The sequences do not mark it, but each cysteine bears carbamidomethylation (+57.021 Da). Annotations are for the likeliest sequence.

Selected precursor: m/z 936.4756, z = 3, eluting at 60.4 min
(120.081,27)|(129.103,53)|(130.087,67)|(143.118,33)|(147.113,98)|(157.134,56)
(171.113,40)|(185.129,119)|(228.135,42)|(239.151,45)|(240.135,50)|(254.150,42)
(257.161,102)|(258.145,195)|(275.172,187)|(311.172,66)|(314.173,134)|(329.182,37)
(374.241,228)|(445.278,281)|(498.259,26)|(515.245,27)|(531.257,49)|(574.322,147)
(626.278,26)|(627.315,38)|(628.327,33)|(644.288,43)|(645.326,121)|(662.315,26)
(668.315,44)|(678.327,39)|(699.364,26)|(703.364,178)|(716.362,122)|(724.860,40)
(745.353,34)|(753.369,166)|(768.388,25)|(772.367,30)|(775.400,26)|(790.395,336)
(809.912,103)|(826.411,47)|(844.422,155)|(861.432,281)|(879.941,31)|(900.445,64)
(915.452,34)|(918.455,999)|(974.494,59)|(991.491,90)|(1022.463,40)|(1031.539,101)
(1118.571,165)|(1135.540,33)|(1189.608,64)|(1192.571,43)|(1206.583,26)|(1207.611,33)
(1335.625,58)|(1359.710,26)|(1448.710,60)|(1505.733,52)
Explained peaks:
y1 +K	147.113
y2 +Q	275.172
y3 +V	374.241
y4 +A	445.278
y5 +E	574.322
y6 +E	703.364
y7 +S	790.395
y8 +A	861.432
y9 +G	918.455
y10 +L	1031.539
y11 +S	1118.571
y12 +A	1189.608
y14 +GL	1359.710
b2 +LA	185.129
b3 +E	314.173
b5 +PS	498.259
b6 +F	645.326
b7 +A	716.362
b8 +Q	844.422
b9 +F	991.491
b11 +SQ	1206.583
b12 +E	1335.625
b13 +I	1448.710
b14 +G	1505.733
y1-H2O	129.103
y1-NH3	130.087
y2-H2O	257.161
y2-NH3	258.145
y9-H2O	900.445
b6-H2O	627.315
b8-H2O	826.411
a2	157.134
internal-IG-CO	143.118
internal-IG	171.113
internal-VQ	228.135
internal-GLAS	329.182
internal-PSFAQ	531.257
internal-PSFAQF	678.327
imm. F	120.081
Rank 1: LAEPSFAQFSQEIGLASLGASEEAVQK
Confidence in the match: confident, 99%
Chemical formula: C124H195N31O43
Calculated monoisotopic mass: 2806.4025 Da
Share of listed intensity explained: 81%
From protein: Tryptophan 5-hydroxylase 1 (TPH1, P17752)
Residues: 281-307
Order not shown by the fragments: L1-A2, P4-S5, S10-Q11

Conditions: Taxonomy: Homo sapiens. Fragmentation = HCD.